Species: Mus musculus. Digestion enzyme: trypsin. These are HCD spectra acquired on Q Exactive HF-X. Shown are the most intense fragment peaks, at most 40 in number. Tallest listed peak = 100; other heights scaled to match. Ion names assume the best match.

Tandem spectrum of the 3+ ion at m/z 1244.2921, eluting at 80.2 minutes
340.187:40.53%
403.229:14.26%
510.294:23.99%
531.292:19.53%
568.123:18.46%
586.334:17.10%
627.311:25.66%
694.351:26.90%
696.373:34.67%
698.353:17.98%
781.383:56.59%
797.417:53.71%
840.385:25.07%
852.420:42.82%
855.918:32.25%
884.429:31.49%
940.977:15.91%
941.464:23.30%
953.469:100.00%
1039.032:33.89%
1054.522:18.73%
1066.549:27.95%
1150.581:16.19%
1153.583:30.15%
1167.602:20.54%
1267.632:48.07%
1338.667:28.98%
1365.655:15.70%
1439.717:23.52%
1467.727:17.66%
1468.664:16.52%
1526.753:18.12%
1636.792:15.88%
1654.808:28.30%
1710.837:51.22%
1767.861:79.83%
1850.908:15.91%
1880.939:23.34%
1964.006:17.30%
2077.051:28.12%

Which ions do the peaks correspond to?
403.23 y3 +QQK; 531.29 y4 +Q; 694.35 y5 +Y; 781.38 y6 +S; 852.42 y7 +A; 953.47 y8 +T; 1066.55 y9 +I; 1153.58 y10 +S; 1267.63 y11 +N; 1338.67 y12 +A; 1439.72 y13 +T; 1526.75 y14 +S; 1710.84 y16 +PS; 855.92 y16 2+; 1767.86 y17 +G; 884.43 y17 2+; 1880.94 y18 +L; 940.98 y18 2+; 2077.05 y20 +PV; 1039.03 y20 2+; 1467.73 y29 2+; 510.29 b5; 696.37 b6 +W; 797.42 b7 +T; 1150.58 b11; 1654.81 b16; 1850.91 b18 +PV; 1964.01 b19 +L; 1636.79 b16-H2O; 340.19 PEI internal; 627.31 PEIWT internal

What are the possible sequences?
AVPEIWTPAGQQSSTTPVLGPSSTANSITASYQQQK (confident, 99%)

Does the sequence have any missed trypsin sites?
None.

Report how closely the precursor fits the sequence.
The m/z should be 1244.2901 in theory, so the error is +1.6 ppm.